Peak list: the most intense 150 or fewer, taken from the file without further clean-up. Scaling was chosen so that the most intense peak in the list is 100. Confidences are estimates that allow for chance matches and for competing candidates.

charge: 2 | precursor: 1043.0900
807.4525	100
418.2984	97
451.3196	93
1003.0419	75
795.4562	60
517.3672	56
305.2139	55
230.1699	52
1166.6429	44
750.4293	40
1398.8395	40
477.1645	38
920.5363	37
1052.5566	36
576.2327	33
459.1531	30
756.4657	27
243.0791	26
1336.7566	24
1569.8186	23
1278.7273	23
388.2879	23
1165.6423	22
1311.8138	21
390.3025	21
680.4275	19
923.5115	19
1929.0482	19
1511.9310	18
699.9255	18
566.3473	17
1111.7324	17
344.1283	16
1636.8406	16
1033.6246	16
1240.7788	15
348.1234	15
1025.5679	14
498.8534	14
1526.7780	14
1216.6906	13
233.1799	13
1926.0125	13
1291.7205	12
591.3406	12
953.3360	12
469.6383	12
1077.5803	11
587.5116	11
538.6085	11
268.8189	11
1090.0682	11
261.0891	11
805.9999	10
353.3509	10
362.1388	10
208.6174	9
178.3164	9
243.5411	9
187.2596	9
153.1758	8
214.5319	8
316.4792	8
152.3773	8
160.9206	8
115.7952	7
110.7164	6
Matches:
1) [TMTpro]-LVYDQELLGPSDK[TMTpro], high
Error: +0.2 ppm
Cleavages seen: 11 of 12
Protein's organism: Mus musculus
Termini: one end was not made by the enzyme
Order not shown by the fragments: P10-S11
Peak identities: 451.32 -> y1; 566.35 -> y2; 750.43 -> y4; 807.45 -> y5; 920.54 -> y6; 1033.62 -> y7; 418.30 -> b1; 517.37 -> b2; 680.43 -> b3; 795.46 -> b4; 923.51 -> b5; 1052.56 -> b6; 1165.64 -> b7; 1278.73 -> b8; 390.30 -> a1; 305.21 -> whole tag

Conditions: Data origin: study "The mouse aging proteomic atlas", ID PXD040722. Sample origin: Mus musculus. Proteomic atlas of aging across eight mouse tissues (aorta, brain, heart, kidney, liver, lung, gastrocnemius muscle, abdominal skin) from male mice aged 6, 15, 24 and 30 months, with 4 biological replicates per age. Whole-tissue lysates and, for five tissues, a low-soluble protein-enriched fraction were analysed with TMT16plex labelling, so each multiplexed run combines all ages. Experimental condition: strain: C57BL/6J; genotype: wild type; mixed in run: ages 6, 15, 24 and 30 months. The peptides result from digestion with trypsin. Instrument used: Orbitrap Fusion Lumos.